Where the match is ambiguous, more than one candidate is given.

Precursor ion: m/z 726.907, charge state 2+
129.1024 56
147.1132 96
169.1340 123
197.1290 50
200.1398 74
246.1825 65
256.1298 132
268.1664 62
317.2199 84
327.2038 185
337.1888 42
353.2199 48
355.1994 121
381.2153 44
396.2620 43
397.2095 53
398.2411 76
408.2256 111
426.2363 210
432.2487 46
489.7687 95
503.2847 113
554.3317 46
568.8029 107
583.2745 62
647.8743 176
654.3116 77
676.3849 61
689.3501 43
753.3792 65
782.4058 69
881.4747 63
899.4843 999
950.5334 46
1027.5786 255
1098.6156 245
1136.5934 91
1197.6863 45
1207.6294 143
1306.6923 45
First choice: TGPVAKPLADADAVK
Certainty: confident, 99%
Modifications: none | Calculated monoisotopic mass: 1451.7984 Da | Share of listed intensity explained: 91% | Backbone bonds with an ion: 12 of 14 | Taxon: Caenorhabditis elegans | Precursor neutral mass: 1451.799 Da | Order taken from the database: P7-L8, A9-D10
Interpreted peaks: 129.1024 = y1-H2O, 147.1132 = y1, 169.1340 = internal PV-CO, 197.1290 = internal PV, 200.1398 = internal AK, 246.1825 = y2, 256.1298 = b3, 268.1664 = internal PVA, 317.2199 = y3, 327.2038 = a4, 337.1888 = b4-H2O, 355.1994 = b4, 396.2620 = internal PVAK, 397.2095 = internal PLAD, 398.2411 = a5, 408.2256 = b5-H2O, 426.2363 = b5, 432.2487 = y4, 503.2847 = y5, 554.3317 = b6, 568.8029 = b12²⁺, 583.2745 = internal PLADAD, 647.8743 = y13²⁺, 676.3849 = y14²⁺, 689.3501 = y7, 881.4747 = y9-H2O, 899.4843 = y9, 950.5334 = b10, 1027.5786 = y10, 1098.6156 = y11, 1136.5934 = b12, 1197.6863 = y12, 1207.6294 = b13, 1306.6923 = b14

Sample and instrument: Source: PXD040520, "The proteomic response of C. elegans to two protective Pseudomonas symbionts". Biological source: Caenorhabditis elegans. Recorded for this sample: material: whole body; genotype: wild type; treatment: Escherichia coli OP50 (control); time: 12 h post L4 (young adult); medium: peptone-free medium plates. The sample was digested using trypsin. These are HCD spectra acquired on Orbitrap Fusion Lumos.